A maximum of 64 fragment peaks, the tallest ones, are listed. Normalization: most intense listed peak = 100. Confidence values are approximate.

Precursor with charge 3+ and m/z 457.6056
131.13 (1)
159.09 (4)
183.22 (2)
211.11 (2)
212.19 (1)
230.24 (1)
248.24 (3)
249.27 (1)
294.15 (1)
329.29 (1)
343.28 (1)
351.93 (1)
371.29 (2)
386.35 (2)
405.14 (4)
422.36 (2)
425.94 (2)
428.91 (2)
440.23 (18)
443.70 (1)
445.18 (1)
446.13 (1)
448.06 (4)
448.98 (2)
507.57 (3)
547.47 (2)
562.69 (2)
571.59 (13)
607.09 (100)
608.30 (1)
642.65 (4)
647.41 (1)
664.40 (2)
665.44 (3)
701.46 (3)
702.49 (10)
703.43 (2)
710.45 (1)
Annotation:
y9²⁺	507.57
y11²⁺	607.09
y11³⁺	405.14
y12²⁺	642.65
b2	159.09
b9-H2O²⁺	440.23
y10²⁺ or y5	571.59
Top hit: SAAQQSVKPTIIK [99%]
PTMs: none
Precursor error: +1.5 ppm
Share of listed intensity explained: 69%
Cleavages seen: 3 of 12
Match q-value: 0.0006
Measured neutral mass: 1369.795 Da
Residues whose order the peaks leave open: A3-Q4, Q5-K13

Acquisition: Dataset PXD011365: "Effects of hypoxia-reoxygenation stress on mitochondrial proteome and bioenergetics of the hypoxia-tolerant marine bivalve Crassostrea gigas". This sample is of Magallana gigas origin. Experimental condition: material: gill mitochondria. Proteins were digested with trypsin. Fragmentation used: CID. Expect fragment mass errors of up to 0.5 m/z.